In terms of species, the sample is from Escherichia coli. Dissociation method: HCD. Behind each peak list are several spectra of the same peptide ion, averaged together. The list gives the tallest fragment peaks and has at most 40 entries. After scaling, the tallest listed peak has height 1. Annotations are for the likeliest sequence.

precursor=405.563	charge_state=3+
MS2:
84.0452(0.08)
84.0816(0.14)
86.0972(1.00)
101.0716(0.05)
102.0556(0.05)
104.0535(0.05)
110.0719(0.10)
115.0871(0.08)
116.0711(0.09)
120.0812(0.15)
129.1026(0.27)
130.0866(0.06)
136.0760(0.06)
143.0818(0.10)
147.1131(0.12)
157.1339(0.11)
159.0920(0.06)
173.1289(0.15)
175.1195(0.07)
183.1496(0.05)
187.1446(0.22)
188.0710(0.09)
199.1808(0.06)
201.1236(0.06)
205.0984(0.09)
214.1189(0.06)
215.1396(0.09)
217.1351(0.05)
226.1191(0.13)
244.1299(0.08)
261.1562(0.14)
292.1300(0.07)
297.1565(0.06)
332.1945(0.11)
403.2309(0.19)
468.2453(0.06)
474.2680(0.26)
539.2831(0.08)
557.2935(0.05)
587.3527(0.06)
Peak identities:
84.0452	imm E-H2O
84.0816	imm K-NH3
86.0972	imm L/I
102.0556	imm E
115.0871	internal AA-CO
129.1026	y1-H2O
130.0866	y1-NH3
143.0818	internal AA
147.1131	y1
187.1446	a2
214.1189	internal AAA
215.1396	b2
244.1299	y2-NH3
261.1562	y2
332.1945	y3
403.2309	y4
468.2453	b5-H2O
474.2680	y5
539.2831	b6-H2O
557.2935	b6
587.3527	y6
Hits: {"TLEAAAALAAANK": "99%"}
Modifications: none | Matched intensity: 68% | Cleavages seen: 8 of 12 | Order not fixed by the main ion series: T1-L2, E3-A6